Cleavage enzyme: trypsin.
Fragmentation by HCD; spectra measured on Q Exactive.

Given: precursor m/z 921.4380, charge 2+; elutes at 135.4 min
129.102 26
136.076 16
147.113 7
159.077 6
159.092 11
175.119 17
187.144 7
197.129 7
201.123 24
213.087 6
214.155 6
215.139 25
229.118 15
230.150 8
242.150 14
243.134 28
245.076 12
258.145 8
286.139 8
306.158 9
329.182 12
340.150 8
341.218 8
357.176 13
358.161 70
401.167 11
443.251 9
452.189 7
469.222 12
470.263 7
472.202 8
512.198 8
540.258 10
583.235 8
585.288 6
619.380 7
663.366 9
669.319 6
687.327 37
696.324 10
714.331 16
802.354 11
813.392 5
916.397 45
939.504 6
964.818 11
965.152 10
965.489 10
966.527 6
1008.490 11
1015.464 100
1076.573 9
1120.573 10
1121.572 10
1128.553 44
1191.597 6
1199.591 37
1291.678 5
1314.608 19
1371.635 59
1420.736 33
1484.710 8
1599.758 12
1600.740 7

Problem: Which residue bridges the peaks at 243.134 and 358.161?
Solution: The gap is 115.027, which matches aspartate (D), residue mass 115.027.

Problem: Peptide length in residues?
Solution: Its length is 16 residues.

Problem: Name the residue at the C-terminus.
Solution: Residue: arginine (R).

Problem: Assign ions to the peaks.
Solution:
ion	m/z
y1 +R	175.119
y2 +M	306.158
y3 +Y	469.222
y4 +A	540.258
y5 +F	687.327
y6 +D	802.354
y7 +N	916.397
y8 +V	1015.464
y9 +I	1128.553
y10 +A	1199.591
y11 +D	1314.608
y12 +G	1371.635
y13 +L	1484.710
y14 +D	1599.758
b2 +LE	243.134
b3 +D	358.161
b7	714.331
b3-H2O	340.150
b7-H2O	696.324
a2	215.139
internal DL-CO	201.123
internal DL	229.118
internal ED	245.076
internal DLG	286.139
internal LGDA	357.176
internal DLGD	401.167
Y immonium	136.076

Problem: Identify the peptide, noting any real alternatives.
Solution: LEDLGDAIVNDFAYMR
How sure: confident, 99%
Not ruled out: nothing close

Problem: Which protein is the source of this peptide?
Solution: GOLD domain-containing protein (NEMVEDRAFT_v1g185723, A7S4Z3), residues 142 to 157.

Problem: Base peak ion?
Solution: m/z 1015.464 is identified as y8, representing the last 8 residues (VNDFAYMR), charge 1+.